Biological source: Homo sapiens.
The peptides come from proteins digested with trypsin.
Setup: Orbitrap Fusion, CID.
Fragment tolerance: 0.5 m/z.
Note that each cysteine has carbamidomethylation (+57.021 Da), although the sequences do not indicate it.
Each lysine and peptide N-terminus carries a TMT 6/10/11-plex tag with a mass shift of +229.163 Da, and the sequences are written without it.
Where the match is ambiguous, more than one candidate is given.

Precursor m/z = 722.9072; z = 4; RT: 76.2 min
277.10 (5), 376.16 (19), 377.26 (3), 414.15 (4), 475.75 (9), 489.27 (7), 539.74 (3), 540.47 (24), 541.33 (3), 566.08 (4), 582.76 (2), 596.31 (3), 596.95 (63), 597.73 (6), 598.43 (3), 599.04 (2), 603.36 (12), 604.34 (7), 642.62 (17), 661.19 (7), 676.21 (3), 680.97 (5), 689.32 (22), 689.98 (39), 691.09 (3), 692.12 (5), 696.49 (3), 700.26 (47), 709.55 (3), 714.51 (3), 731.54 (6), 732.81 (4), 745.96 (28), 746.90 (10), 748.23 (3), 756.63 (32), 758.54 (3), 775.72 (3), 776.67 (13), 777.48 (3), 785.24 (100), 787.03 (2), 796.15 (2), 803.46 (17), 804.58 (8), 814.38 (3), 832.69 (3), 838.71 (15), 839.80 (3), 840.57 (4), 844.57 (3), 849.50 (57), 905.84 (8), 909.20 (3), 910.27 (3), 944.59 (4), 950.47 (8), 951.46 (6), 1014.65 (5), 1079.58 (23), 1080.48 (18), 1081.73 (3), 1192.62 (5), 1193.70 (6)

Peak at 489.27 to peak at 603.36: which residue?
The two peaks differ by 114.09; this matches asparagine (N), residue mass 114.04.

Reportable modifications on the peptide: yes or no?
No modifications to list.

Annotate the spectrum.
376.16 y_1 | 489.27 y_2 | 603.36 y_3 | 731.54 y_4 | 844.57 y_5 | 642.62 y_10 2+ | 700.26 y_11 2+ | 756.63 y_12 2+ | 785.24 y_13 2+ | 950.47 b_6 | 475.75 b_6 2+ | 540.47 b_7 2+ | 1192.62 b_8 | 596.95 b_8 2+ | 689.32 b_10 2+ | 745.96 b_11 2+ | 803.46 b_5 or b_12 2+ | 1079.58 b_7 or b_18 2+ | 377.26 y_1 isotope | 951.46 b_6 isotope

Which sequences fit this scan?
1. TEETLFEIQGIDPIASAIQNLK 99%

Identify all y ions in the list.
y1, y2, y3, y4, y5, y10, y11, y12 and y13.